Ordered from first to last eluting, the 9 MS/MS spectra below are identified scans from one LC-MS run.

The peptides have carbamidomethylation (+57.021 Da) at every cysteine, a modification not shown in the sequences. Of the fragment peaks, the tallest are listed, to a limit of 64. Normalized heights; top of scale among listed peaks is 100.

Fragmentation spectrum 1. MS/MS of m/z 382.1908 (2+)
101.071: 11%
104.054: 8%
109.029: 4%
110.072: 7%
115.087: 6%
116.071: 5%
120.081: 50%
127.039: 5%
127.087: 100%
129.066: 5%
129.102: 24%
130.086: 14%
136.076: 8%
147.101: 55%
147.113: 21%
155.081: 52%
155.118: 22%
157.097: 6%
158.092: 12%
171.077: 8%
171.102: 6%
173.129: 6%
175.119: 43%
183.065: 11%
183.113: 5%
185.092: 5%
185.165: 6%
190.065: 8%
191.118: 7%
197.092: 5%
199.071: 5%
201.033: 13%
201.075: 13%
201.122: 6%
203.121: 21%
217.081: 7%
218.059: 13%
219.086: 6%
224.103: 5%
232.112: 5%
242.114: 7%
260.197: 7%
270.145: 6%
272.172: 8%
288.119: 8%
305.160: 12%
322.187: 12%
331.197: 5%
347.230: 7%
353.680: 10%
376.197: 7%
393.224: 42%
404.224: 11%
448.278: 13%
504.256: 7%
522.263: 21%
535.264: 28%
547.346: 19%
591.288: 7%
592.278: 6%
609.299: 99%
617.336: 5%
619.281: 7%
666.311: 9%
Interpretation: GPSEAFR
Assignment confidence: 0.99
Peak identities:
120.081 → F immonium
127.087 → a2
155.081 → b2
157.097 → internal-PS-CO
158.092 → y1-NH3
175.119 → y1
185.092 → internal-PS
199.071 → internal-SE-H2O
217.081 → internal-SE
224.103 → b3-H2O
242.114 → b3
288.119 → internal-SEA
305.160 → y2-NH3
322.187 → y2
353.680 → y6++
376.197 → y3-NH3
393.224 → y3
504.256 → y4-H2O
522.263 → y4
591.288 → y5-H2O
592.278 → y5-NH3
609.299 → y5

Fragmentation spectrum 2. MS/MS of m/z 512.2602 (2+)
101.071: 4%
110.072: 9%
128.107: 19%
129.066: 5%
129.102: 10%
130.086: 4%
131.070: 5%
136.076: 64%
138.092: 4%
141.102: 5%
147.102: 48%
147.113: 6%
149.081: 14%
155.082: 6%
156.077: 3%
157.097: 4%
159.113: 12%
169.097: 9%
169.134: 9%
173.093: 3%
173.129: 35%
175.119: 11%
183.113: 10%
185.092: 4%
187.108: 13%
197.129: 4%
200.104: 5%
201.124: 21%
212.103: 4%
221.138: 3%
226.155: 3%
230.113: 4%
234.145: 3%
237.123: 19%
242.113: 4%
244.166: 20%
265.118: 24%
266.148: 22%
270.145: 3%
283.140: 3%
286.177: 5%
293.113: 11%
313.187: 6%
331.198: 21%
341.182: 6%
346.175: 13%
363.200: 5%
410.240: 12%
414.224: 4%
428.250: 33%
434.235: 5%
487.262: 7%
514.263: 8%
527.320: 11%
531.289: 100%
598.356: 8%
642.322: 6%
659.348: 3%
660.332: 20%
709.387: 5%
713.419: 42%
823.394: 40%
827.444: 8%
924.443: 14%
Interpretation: VTYEPATSR
Assignment confidence: 0.99
Peak identities:
136.076 → Y immonium
141.102 → internal-PA-CO
155.082 → internal-AT-H2O
169.097 → internal-PA
173.093 → internal-AT
173.129 → a2
175.119 → y1
183.113 → b2-H2O
201.124 → b2
237.123 → internal-TY-CO
265.118 → internal-TY
266.148 → y5++
270.145 → internal-PAT
293.113 → internal-YE
346.175 → b3-H2O
363.200 → y3
434.235 → y4
514.263 → y5-NH3
531.289 → y5
642.322 → y6-H2O
660.332 → y6
823.394 → y7
924.443 → y8

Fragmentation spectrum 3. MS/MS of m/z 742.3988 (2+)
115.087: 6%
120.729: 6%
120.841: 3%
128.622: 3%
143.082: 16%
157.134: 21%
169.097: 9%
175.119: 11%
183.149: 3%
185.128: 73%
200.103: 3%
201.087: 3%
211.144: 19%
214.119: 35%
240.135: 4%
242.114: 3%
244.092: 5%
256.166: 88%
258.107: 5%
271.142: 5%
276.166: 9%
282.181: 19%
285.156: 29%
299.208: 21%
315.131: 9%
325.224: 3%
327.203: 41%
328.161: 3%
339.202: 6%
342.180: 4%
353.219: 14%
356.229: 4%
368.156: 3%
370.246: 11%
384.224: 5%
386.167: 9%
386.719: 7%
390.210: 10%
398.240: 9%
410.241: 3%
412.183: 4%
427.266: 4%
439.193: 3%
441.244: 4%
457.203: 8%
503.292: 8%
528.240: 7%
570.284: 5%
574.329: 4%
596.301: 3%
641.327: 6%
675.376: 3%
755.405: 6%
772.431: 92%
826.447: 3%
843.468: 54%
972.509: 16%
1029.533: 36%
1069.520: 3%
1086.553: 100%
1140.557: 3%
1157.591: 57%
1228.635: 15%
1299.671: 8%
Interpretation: LAAAAGGEAPTALNTR
Assignment confidence: 0.99
Peak identities:
115.087 → internal-AA-CO
143.082 → internal-AA
157.134 → a2
169.097 → internal-AP
175.119 → y1
185.128 → b2
200.103 → internal-AAG
201.087 → internal-EA
214.119 → internal-AAA
244.092 → internal-GGE
256.166 → b3
258.107 → internal-GEA
271.142 → internal-AAAG
276.166 → y2
285.156 → internal-AAAA
299.208 → a4
315.131 → internal-AGGE
327.203 → b4
370.246 → a5
390.210 → y3
398.240 → b5
503.292 → y4
574.329 → y5
641.327 → b8
675.376 → y6
755.405 → y7-NH3
772.431 → y7
826.447 → y8-NH3
843.468 → y8
972.509 → y9
1029.533 → y10
1069.520 → y11-NH3
1086.553 → y11
1140.557 → y12-NH3
1157.591 → y12
1228.635 → y13
1299.671 → y14

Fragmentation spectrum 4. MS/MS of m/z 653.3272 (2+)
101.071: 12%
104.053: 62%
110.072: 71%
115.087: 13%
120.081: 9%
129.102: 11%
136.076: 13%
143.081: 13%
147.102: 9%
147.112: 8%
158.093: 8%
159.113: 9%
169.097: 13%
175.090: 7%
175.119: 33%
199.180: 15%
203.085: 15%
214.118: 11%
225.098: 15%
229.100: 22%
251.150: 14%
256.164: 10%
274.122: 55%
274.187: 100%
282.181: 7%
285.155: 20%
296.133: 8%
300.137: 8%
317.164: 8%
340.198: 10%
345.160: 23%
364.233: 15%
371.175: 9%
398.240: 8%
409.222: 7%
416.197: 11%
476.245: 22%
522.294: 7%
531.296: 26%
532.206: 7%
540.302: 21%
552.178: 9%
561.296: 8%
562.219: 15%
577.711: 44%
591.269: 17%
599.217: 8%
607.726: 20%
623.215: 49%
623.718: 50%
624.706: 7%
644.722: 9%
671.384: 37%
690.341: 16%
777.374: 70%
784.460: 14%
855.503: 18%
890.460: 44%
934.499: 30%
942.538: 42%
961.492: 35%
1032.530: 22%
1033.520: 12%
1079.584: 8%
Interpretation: AAMAALSVDSDVR
Assignment confidence: 0.99
Peak identities:
104.053 → M immonium
115.087 → a2
143.081 → b2
158.093 → y1-NH3
175.090 → internal-AM-CO
175.119 → y1
203.085 → internal-AM
256.164 → internal-AAL
274.122 → b3
274.187 → y2
317.164 → a4
345.160 → b4
416.197 → b5
476.245 → y4
591.269 → y5
690.341 → y6
777.374 → y7
890.460 → y8
961.492 → y9
1032.530 → y10

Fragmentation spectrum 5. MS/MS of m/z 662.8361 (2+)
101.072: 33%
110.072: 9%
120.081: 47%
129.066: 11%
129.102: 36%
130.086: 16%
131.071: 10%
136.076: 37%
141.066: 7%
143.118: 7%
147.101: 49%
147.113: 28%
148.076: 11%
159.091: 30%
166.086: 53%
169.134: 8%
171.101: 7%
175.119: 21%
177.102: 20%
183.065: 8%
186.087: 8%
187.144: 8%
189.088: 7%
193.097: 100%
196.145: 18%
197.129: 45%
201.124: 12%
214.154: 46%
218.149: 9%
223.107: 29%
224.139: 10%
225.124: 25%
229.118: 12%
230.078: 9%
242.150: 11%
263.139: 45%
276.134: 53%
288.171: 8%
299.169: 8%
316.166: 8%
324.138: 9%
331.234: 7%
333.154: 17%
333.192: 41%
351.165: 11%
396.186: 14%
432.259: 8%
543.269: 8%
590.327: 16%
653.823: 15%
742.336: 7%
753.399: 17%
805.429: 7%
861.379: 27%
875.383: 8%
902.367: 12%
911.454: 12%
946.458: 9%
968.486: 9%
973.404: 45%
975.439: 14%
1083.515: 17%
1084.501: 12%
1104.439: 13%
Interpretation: QLGDGTYGTVWK
Assignment confidence: 0.90
Peak identities:
101.072 → a1
129.102 → y1-H2O
130.086 → y1-NH3
136.076 → Y immonium
147.113 → y1
159.091 → W immonium
214.154 → a2
224.139 → b2-H2O
225.124 → b2-NH3
230.078 → internal-GDG
242.150 → b2
299.169 → b3
316.166 → y2-NH3
333.192 → y2
396.186 → b4-H2O
432.259 → y3
590.327 → y5
653.823 → prec-H2O++
753.399 → y6
875.383 → b9-H2O
911.454 → y8
975.439 → b10-NH3
1083.515 → y10

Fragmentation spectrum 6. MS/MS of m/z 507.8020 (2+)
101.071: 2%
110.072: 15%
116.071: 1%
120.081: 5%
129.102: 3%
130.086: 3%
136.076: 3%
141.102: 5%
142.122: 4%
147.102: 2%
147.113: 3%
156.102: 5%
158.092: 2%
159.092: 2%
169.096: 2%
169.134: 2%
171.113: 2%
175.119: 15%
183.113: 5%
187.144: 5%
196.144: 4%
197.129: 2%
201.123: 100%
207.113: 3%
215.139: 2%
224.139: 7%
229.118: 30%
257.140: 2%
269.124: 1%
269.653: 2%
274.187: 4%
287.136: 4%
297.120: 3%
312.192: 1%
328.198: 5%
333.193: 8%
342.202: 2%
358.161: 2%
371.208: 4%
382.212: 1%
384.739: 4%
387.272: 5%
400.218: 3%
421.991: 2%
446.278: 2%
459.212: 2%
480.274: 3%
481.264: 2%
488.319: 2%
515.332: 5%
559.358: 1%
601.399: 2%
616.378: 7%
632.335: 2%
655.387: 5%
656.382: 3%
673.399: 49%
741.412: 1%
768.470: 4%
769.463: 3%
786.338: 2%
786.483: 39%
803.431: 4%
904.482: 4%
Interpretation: DILGTQLVR
Assignment confidence: 0.99
Peak identities:
101.071 → Q immonium
158.092 → y1-NH3
171.113 → internal-LG
175.119 → y1
201.123 → a2
229.118 → b2
269.124 → internal-GTQ-H2O
274.187 → y2
287.136 → internal-GTQ
328.198 → y6-H2O++
342.202 → b3
384.739 → y7-H2O++
387.272 → y3
400.218 → internal-LGTQ
515.332 → y4
616.378 → y5
655.387 → y6-H2O
673.399 → y6
741.412 → b7
768.470 → y7-H2O
769.463 → y7-NH3
786.483 → y7

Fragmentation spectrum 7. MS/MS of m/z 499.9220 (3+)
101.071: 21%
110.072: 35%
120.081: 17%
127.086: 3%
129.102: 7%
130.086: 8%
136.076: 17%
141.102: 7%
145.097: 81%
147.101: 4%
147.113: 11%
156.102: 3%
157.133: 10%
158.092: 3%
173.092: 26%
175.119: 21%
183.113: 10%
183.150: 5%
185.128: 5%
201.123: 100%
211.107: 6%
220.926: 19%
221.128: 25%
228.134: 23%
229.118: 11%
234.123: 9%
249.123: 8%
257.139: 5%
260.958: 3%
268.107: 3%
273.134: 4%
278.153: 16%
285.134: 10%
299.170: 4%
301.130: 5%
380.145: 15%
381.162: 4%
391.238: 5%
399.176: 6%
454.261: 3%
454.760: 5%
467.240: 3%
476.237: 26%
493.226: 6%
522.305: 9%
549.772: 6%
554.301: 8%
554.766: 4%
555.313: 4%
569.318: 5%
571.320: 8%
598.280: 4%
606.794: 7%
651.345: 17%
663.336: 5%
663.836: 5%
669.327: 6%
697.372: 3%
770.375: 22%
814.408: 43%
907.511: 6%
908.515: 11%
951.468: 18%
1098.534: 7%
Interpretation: TAINFHYEFTVR
Assignment confidence: 0.99
Peak identities:
110.072 → H immonium
120.081 → F immonium
136.076 → Y immonium
145.097 → a2
157.133 → internal-AI-CO
158.092 → y1-NH3
173.092 → b2
175.119 → y1
183.113 → internal-TV-H2O
185.128 → internal-AI
201.123 → internal-TV
221.128 → internal-FT-CO
228.134 → internal-IN
249.123 → internal-FT
257.139 → internal-FH-CO
273.134 → internal-HY-CO
285.134 → internal-FH
299.170 → internal-AIN
301.130 → internal-HY
399.176 → internal-NFH
476.237 → y7++
522.305 → y4
549.772 → y8++
598.280 → y9-NH3++
606.794 → y9++
651.345 → y5
663.336 → y10++
663.836 → y10++ M+1
814.408 → y6
951.468 → y7
1098.534 → y8

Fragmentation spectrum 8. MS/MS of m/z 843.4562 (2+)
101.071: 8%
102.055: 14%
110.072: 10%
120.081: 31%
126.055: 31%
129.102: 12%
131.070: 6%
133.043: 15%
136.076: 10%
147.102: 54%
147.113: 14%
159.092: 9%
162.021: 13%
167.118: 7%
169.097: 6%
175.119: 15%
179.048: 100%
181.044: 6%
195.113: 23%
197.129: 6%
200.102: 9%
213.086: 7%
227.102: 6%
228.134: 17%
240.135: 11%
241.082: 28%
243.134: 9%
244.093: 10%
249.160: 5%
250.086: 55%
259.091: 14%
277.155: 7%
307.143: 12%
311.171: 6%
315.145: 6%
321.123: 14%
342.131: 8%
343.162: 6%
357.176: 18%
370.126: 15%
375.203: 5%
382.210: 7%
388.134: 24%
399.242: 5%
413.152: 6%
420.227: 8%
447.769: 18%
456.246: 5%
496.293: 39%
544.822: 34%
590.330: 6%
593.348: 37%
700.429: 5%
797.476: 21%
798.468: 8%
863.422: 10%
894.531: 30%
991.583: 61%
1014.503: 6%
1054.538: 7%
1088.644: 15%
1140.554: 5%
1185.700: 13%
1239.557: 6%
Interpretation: EEELPPPPPPLLTEK
Assignment confidence: 0.99
Peak identities:
102.055 → a1
129.102 → y1-H2O
147.113 → y1
241.082 → b2-H2O
259.091 → b2
370.126 → b3-H2O
388.134 → b3
399.242 → y7++
447.769 → y8++
496.293 → y9++
544.822 → y10++
593.348 → y11++
700.429 → y6
797.476 → y7
894.531 → y8
991.583 → y9
1088.644 → y10
1185.700 → y11

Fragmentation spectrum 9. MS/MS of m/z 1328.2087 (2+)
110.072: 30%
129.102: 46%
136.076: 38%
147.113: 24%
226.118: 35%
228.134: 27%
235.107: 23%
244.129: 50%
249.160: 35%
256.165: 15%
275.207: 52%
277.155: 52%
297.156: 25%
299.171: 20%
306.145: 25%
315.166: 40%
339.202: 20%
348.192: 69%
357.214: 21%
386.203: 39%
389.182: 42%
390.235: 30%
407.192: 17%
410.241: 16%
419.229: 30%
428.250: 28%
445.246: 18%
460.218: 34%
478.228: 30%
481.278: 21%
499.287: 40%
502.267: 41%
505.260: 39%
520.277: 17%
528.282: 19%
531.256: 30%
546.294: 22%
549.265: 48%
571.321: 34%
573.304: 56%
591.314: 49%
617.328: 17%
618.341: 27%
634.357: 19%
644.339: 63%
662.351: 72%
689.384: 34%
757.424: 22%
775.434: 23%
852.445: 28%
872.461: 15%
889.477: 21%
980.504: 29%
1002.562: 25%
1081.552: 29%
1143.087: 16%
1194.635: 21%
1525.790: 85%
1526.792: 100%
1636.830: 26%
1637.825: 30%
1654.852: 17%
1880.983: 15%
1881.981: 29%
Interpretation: IYAATAAINIQPAYLTGAYAIDDKK
Assignment confidence: 0.99
Peak identities:
129.102 → y1-H2O
136.076 → Y immonium
147.113 → y1
226.118 → internal-QP
228.134 → internal-IN
235.107 → internal-YA
244.129 → internal-DK
249.160 → a2
256.165 → internal-AAI
275.207 → y2
277.155 → b2
297.156 → internal-QPA
299.171 → internal-AIN
306.145 → internal-YAA
315.166 → internal-AATA
339.202 → internal-IQP
348.192 → b3
357.214 → internal-TAAI
390.235 → y3
407.192 → internal-YAAT
410.241 → internal-IQPA
419.229 → b4
445.246 → internal-PAYL
460.218 → internal-QPAY
502.267 → b5-H2O
505.260 → y4
520.277 → b5
546.294 → internal-PAYLT
573.304 → b6-H2O
591.314 → b6
618.341 → y5
634.357 → a7
644.339 → b7-H2O
662.351 → b7
689.384 → y6
757.424 → b8-H2O
775.434 → b8
852.445 → y7
889.477 → b9
980.504 → y9
1002.562 → b10
1081.552 → y10
1194.635 → y11
1525.790 → y14
1526.792 → y14 M+1
1636.830 → y15-NH3
1637.825 → y15-NH3 M+1
1880.983 → y17
1881.981 → y17 M+1

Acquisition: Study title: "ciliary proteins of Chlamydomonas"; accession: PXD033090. Sample source (organism): Chlamydomonas reinhardtii. Experimental condition: strain: 21gr (CC-1690, mt+); genotype: wild type; material: cilia. Digestion was done with trypsin. Tandem mass spectra were obtained on Q Exactive HF by means of HCD fragmentation.